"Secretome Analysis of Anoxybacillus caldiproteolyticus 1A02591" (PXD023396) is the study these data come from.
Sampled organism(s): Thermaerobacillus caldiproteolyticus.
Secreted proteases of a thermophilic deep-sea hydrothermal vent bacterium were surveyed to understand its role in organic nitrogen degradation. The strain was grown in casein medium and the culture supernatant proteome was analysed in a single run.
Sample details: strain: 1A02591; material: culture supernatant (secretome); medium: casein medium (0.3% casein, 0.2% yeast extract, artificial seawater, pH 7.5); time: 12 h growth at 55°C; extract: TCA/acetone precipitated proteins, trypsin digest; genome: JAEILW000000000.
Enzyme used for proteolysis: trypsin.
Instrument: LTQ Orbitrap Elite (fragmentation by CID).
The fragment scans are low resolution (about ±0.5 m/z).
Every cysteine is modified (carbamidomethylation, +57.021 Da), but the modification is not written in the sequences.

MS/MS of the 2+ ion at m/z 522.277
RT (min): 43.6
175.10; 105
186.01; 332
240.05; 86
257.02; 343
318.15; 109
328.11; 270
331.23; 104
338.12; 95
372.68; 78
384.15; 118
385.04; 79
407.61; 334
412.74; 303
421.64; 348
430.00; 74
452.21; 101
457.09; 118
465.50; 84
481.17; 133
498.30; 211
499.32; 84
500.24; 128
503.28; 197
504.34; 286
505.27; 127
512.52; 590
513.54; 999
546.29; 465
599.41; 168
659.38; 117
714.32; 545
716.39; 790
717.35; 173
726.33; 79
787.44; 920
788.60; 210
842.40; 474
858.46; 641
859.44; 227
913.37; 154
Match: NAAAGLN(deam)LGGGK
Probability correct: 95%
Elemental formula: C43H74N14O16; Monoisotopic mass: 1042.5407 Da; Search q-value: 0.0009; Source protein: Leucine dehydrogenase (HNR31_000140, A0A7V9Z3N7); Species: Thermaerobacillus caldiproteolyticus
Fragment annotation: {"186.01": "b2", "240.05": "b3-NH3", "257.02": "b3", "318.15": "y4", "328.11": "b4", "430.00": "y10++", "465.50": "y11++", "481.17": "b6-NH3", "498.30": "b6", "499.32": "b6 isotope", "513.54": "precursor-H2O++", "546.29": "y6", "659.38": "y7", "716.39": "y8", "717.35": "y8 isotope", "726.33": "b8", "787.44": "y9", "788.60": "y9 isotope", "858.46": "y10", "859.44": "y10 isotope"}